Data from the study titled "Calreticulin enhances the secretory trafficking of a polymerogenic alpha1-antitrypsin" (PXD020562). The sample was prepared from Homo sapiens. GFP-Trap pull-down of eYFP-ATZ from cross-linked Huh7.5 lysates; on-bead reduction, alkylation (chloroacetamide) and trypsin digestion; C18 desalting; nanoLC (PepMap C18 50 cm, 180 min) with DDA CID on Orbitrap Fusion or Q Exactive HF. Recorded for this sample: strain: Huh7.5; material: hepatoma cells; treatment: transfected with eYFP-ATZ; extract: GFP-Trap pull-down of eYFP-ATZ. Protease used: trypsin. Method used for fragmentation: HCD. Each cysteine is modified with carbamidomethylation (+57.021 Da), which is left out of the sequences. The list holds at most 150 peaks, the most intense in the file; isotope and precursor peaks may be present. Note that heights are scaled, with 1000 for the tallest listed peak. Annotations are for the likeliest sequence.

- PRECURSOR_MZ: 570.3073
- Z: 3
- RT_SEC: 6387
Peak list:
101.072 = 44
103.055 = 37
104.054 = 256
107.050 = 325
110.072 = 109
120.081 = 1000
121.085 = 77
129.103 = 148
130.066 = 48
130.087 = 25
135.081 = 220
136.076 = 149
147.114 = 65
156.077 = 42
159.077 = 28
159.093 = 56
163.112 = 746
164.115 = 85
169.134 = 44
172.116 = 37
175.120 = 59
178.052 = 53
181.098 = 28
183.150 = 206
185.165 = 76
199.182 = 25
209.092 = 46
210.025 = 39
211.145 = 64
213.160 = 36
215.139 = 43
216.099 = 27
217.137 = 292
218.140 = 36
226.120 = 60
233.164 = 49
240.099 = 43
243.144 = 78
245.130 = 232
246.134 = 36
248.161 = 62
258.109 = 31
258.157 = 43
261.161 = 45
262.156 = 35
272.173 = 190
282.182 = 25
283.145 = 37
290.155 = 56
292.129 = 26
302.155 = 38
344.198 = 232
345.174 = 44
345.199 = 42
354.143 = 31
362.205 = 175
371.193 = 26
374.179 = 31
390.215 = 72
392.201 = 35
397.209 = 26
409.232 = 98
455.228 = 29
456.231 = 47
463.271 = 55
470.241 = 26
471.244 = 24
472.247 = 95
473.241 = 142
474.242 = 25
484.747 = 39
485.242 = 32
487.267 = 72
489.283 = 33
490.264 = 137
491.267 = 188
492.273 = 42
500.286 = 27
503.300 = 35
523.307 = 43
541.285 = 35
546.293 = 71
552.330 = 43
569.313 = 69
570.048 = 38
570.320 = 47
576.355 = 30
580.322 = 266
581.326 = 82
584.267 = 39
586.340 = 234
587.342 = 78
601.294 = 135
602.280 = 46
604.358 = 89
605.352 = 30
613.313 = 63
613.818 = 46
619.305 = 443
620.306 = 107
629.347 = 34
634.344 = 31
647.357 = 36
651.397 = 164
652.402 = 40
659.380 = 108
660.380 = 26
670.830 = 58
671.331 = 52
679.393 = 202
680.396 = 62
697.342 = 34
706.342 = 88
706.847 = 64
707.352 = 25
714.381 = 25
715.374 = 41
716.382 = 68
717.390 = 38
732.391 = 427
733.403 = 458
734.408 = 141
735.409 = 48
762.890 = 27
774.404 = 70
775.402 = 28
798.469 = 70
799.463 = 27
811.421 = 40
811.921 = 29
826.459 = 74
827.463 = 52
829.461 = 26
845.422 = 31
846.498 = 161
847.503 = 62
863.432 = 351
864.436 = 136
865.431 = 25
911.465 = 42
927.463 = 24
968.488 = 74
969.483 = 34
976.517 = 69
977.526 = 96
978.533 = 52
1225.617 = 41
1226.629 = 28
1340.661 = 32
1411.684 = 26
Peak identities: y1 (147.114) | y2 (248.161) | y3 (362.205) | y4 (490.264) | y5 (619.305) | y6 (732.391) | y7 (863.432) | y8 (976.517) | b2 (243.144) | b4 (487.267) | b5 (586.340) | b6 (733.403) | b7 (846.498) | b8 (977.526) | y1-H2O (129.103) | y1-NH3 (130.087) | y3-H2O (344.198) | y3-NH3 (345.174) | y4-H2O (472.247) | y4-NH3 (473.241) | y5-H2O (601.294) | y5-NH3 (602.280) | y6-H2O (714.381) | y6-NH3 (715.374) | y7-H2O (845.422) | b2-NH3 (226.120) | b4-NH3 (470.241) | b6-NH3 (716.382) | b7-NH3 (829.461) | int NT (216.099) | int FL-CO (233.164) | int EQ-H2O (240.099) | int PF (245.130) | int EQ (258.109) | int FL (261.161) | int IEQ (371.193) | int MIE (374.179) | int FLM (392.201) | int PFVF (491.267) | immonium Q (101.072) | immonium M (104.054) | immonium F (120.081) | immonium F isotope (121.085) | int PF isotope (246.134) | y3-H2O isotope (345.199) | y4-NH3 isotope (474.242) | int PFVF isotope (492.273) | b5 isotope (587.342) | y5 isotope (620.306) | b6-NH3 isotope (717.390) | b6 isotope (734.408) | b6 2nd isotope (735.409) | b7 isotope (847.503) | y7 isotope (864.436) | b8 isotope (978.533)
Putative peptide: NKPFVFLMIEQNTK (prob. 99%)
Formula: C79H125N19O21S; Monoisotopic mass: 1707.9018 Da; Precursor mass error: -1.0 ppm; Explained intensity: 51%; Bonds covered: 11 of 13; Protein match: Alpha-1-antitrypsin (SERPINA1, P01009); Residues: 391-404; Neutral mass: 1707.900 Da; Stretches of unproven order: N1-K2, P3-F4